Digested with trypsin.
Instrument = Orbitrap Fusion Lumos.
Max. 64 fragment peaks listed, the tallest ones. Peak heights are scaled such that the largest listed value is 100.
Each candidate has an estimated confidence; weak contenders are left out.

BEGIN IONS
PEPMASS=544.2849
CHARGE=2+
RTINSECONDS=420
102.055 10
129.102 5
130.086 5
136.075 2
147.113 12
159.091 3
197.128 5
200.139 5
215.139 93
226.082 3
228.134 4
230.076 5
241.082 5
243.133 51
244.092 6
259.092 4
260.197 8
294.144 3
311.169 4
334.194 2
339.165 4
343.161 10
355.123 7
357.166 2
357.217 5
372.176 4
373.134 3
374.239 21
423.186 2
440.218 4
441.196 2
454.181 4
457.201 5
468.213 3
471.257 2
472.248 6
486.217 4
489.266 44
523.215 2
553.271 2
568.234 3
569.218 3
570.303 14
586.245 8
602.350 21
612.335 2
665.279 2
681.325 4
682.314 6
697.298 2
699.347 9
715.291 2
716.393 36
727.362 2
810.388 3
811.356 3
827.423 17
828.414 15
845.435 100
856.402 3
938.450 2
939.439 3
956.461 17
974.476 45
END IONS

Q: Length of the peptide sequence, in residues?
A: It contains 9 residues.

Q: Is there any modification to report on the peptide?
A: No modification to report.

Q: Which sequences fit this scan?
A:
  LEENIDNIK | 0.99

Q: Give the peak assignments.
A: 102.055 = imm E, 129.102 = y1-H2O, 130.086 = y1-NH3, 147.113 = y1, 200.139 = int. NI-CO, 215.139 = a2, 226.082 = int. EN-H2O, 228.134 = int. NI, 230.076 = int. DN, 241.082 = int. EE-H2O, 243.133 = b2, 244.092 = int. EN, 259.092 = int. EE, 260.197 = y2, 343.161 = int. NID, 355.123 = int. EEN-H2O, 357.217 = y3-NH3, 372.176 = b3, 373.134 = int. EEN, 374.239 = y3, 457.201 = int. NIDN, 468.213 = b4-H2O, 471.257 = y4-H2O, 486.217 = b4, 489.266 = y4, 602.350 = y5, 697.298 = b6-NH3, 716.393 = y6, 827.423 = y7-H2O, 828.414 = y7-NH3, 845.435 = y7, 956.461 = y8-H2O, 974.476 = y8

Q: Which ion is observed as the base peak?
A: The ion observed at m/z 845.435 is y7. It represents the last 7 residues (ENIDNIK), charge 1+.

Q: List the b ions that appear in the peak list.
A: b2, b3 and b4.

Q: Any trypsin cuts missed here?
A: Zero.

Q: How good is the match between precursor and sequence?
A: Calc. m/z 544.2851, error -0.4 ppm.